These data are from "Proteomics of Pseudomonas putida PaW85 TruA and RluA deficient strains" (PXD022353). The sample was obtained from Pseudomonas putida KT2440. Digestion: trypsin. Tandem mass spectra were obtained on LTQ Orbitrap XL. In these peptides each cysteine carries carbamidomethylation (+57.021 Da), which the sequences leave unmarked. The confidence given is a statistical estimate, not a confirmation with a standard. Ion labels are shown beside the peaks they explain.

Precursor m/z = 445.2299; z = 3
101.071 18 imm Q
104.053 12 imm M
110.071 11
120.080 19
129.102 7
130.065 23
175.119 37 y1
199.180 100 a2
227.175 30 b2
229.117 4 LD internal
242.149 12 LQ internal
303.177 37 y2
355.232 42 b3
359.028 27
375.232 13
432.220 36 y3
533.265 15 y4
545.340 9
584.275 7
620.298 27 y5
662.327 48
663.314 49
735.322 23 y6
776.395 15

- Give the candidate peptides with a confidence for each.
  ILQMLDSTEQR
Certainty: 0.99
Close rivals: n/a

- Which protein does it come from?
  Ferric uptake regulation protein (fur, Q52083), residues 21 to 31.

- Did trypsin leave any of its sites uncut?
  No, none.